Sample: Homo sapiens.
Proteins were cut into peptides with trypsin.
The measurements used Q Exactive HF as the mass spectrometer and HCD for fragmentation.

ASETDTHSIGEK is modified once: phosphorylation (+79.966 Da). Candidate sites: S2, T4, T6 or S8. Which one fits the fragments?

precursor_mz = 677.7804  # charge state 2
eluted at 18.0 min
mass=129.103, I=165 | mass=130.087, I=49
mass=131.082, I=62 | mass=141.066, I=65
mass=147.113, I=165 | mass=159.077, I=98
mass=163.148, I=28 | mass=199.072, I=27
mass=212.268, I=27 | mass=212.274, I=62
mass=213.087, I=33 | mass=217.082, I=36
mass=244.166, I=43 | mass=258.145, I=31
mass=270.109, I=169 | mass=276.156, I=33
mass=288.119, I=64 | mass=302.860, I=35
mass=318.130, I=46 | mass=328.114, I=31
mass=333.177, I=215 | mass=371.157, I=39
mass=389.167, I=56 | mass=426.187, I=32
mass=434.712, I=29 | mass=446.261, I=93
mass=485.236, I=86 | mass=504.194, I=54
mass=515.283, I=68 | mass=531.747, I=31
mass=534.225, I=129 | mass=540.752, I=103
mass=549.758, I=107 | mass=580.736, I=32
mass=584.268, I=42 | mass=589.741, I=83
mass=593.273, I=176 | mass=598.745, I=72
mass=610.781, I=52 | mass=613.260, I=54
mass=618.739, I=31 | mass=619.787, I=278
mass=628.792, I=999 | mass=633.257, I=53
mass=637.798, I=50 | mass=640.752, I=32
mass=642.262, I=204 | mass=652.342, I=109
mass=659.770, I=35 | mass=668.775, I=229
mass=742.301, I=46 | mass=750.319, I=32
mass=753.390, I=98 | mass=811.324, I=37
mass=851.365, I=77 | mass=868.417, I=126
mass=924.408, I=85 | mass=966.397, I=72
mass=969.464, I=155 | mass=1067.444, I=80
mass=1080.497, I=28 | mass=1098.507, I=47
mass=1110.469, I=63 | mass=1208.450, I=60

The ion evidence from y5 at 613.260, b7 at 742.301 and y6 at 750.319 matches a modified S8 and not a modification on T6. b4 at 389.167, y7 at 851.365 and y8 at 966.397 can be explained by S8 but not by T4. The modification must be on S8, not on S2, to fit b2 at 159.077, y9^2 at 534.225 and y9 at 1067.444. It is on S8, making the peptide ASETDTHS[Phospho]IGEK.

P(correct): 0.99
Fragment assignments:
628.792: precursor-98^2
668.775: precursor-18^2
333.177: y3
642.262: y11^2
593.273: y11-98^2
270.109: b3-18
129.103: y1-18
147.113: y1
969.464: y9-98
534.225: y9^2
868.417: y8-98
652.342: y6-98
549.758: y10-98^2
159.077: b2
753.390: y7-98
446.261: y4
485.236: y9-98^2
924.408: b9-98
589.741: y10-18^2
1067.444: y9
851.365: y7
966.397: y8
598.745: y10^2
515.283: y5-98
141.066: b2-18
288.119: b3
1110.469: b11-98
131.082: a2
1208.450: b11
389.167: b4
613.260: y5
504.194: b5
633.257: y11-18^2
130.087: y1-17
1098.507: y10-98
742.301: b7
318.130: int SET
371.157: b4-18
811.324: b8-98
217.082: int SE
276.156: y2
426.187: y7^2
750.319: y6
258.145: y2-18
434.712: y8-98^2
199.072: int SE-18